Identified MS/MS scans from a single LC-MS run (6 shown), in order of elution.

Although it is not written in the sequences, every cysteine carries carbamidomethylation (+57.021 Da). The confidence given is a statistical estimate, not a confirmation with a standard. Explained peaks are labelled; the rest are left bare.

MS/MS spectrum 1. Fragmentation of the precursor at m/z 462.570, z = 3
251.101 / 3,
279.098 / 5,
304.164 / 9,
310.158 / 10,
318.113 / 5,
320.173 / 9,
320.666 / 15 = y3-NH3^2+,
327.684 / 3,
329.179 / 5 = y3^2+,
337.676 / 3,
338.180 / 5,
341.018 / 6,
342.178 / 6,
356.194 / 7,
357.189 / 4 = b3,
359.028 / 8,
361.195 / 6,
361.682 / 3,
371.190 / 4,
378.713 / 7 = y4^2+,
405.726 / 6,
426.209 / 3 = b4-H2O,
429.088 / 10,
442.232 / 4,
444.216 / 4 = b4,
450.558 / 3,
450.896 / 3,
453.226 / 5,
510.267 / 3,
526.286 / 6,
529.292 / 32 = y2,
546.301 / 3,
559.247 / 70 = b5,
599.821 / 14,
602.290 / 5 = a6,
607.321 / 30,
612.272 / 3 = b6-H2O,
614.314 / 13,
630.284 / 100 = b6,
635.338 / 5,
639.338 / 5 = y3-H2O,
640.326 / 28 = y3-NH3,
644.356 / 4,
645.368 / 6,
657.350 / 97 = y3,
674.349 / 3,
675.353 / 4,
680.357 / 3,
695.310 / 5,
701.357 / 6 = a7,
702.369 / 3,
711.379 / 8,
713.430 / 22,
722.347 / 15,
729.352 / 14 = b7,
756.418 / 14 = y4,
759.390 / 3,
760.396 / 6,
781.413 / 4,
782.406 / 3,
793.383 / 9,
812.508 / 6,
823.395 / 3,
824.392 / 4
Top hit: RAESDAVQK[+226.0776]R - 90%
Modified residues: biotinylation on K9
Backbone bonds with an ion: 6 of 9

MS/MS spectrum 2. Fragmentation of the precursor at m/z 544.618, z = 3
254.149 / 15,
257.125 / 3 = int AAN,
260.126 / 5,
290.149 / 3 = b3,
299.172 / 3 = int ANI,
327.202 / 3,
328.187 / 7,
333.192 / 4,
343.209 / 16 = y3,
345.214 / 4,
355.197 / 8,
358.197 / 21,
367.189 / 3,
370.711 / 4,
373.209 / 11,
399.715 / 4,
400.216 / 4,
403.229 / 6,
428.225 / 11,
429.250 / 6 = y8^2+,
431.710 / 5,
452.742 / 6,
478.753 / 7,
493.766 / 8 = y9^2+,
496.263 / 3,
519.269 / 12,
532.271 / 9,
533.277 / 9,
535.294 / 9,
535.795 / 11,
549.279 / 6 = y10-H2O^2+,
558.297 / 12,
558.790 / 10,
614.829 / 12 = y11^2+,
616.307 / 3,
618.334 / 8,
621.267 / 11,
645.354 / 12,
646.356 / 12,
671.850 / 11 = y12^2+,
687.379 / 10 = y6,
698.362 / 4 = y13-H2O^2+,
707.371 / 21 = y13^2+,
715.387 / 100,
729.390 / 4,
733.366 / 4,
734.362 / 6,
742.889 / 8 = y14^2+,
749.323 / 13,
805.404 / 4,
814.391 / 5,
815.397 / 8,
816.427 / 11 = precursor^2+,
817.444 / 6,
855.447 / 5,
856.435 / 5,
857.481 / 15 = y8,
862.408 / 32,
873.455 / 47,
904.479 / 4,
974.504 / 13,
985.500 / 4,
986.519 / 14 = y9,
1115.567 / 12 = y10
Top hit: FAANIEEGLESKPAR - 99%
Modified residues: none
Backbone bonds with an ion: 9 of 14
Species: Myxococcus xanthus

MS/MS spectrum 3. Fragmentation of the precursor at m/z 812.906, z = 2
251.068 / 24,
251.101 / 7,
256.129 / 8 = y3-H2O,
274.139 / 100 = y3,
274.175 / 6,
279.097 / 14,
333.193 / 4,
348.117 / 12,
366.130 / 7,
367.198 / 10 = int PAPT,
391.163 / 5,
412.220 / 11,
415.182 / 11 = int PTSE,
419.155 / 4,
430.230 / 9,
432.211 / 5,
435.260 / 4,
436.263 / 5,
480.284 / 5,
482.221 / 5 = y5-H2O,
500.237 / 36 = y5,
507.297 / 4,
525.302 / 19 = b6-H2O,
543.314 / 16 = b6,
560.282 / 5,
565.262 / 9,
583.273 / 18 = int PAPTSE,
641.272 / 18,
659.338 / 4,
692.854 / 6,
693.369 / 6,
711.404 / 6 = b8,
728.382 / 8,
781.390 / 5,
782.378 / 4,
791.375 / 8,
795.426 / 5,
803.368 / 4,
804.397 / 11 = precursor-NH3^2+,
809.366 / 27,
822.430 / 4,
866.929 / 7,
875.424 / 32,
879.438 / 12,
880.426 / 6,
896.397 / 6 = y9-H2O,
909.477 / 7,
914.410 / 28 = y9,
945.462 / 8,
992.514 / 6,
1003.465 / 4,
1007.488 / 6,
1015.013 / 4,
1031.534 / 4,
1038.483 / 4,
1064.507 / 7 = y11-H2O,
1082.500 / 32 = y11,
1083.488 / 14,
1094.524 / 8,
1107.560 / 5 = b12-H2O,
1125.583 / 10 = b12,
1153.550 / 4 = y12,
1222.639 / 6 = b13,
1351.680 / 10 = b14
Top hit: SLLTGAPAPTSEPEPTG - 90%
Modified residues: none
Backbone bonds with an ion: 6 of 16
Species: Myxococcus xanthus

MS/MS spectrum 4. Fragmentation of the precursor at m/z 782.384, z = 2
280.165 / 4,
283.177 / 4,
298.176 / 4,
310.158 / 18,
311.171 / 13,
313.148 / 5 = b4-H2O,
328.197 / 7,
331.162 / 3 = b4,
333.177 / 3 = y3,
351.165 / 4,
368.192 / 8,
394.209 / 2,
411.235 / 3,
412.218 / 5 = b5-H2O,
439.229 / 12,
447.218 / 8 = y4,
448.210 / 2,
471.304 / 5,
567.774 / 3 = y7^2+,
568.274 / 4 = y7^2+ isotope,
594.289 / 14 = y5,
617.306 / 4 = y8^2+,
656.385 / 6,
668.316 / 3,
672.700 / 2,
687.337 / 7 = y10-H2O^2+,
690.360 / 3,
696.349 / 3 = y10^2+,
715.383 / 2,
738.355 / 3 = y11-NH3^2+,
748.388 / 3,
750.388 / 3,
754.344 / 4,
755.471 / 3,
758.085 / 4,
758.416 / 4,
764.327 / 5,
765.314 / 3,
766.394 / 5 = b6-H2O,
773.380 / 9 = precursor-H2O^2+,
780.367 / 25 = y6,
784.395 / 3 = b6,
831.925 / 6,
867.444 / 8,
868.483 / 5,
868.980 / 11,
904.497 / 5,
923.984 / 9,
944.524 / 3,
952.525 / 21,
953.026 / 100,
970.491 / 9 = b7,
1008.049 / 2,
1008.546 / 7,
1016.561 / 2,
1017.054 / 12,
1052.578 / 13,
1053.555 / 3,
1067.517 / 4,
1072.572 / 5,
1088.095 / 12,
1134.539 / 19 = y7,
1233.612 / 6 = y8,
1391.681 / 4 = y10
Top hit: ATGTVK[+226.0776]WFNDAK - 90%
Modified residues: biotinylation on K6
Backbone bonds with an ion: 7 of 11

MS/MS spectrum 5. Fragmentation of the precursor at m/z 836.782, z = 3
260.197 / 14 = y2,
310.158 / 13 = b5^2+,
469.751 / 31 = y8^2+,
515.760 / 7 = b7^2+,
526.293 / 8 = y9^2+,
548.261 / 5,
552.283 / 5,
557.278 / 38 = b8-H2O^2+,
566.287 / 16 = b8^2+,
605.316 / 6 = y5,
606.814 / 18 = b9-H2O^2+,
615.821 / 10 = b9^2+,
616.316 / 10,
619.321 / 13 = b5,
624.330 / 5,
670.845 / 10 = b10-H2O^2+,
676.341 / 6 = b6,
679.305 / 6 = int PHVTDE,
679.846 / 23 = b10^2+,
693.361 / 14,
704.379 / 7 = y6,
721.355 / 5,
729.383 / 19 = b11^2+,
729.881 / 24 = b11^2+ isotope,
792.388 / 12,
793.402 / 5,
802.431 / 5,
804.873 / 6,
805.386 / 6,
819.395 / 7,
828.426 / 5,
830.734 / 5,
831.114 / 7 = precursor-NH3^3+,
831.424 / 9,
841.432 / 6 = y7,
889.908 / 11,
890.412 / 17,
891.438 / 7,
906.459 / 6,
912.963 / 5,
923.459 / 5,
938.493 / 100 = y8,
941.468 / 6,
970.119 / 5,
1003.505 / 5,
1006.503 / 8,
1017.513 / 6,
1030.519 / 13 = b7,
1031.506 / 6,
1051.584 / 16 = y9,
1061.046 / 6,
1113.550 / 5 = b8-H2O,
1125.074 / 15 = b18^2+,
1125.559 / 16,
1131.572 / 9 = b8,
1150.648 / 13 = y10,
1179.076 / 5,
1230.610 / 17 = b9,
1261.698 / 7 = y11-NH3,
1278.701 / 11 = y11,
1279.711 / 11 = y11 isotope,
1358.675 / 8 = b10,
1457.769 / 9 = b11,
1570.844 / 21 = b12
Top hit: RGEYLGK[+226.0776]TVQVIPHVTDEIK - 90%
Modified residues: biotinylation on K7
Backbone bonds with an ion: 12 of 19
Species: Myxococcus xanthus

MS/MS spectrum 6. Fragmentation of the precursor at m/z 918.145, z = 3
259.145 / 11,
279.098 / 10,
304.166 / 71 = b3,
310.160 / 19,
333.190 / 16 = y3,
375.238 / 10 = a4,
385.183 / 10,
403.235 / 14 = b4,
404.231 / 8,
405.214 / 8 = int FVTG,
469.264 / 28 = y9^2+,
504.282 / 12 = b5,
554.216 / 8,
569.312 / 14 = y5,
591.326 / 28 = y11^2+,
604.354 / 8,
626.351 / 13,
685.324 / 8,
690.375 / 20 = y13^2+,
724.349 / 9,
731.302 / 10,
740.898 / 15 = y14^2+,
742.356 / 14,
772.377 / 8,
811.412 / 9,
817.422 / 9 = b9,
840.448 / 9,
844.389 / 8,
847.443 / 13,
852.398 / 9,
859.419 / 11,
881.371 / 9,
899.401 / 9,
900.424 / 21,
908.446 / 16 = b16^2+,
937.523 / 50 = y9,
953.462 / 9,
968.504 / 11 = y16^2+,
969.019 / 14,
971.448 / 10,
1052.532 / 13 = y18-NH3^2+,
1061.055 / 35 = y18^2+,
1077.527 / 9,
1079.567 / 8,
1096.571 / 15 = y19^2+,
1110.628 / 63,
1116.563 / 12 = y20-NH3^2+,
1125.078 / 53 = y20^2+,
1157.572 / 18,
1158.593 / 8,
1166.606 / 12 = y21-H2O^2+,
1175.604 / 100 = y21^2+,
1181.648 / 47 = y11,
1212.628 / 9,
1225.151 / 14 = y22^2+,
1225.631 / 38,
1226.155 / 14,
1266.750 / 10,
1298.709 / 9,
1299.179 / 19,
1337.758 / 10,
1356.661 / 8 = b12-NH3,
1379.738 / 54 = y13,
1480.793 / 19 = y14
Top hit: GVFVTGAGQTK[+226.0776]TPTPFPSALHVASR - 85%
Modified residues: biotinylation on K11
Backbone bonds with an ion: 12 of 24
Species: Myxococcus xanthus

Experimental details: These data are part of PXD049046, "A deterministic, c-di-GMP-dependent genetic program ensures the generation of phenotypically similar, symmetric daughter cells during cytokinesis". Organism of origin: Myxococcus xanthus. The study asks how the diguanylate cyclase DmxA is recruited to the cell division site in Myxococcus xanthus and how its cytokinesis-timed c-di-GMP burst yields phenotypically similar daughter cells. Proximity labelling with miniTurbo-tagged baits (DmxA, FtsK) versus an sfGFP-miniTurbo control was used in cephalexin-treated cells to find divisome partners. Conditions of this sample: material: cells; treatment: biotin 100 µM and cephalexin 35 µg/ml; time: 4 h; medium: 1% CTT liquid medium; extract: streptavidin enrichment of biotinylated proteins, on-bead tryptic digest. Digestion protease: trypsin. Note that the data were acquired on Orbitrap Exploris 480 with HCD fragmentation.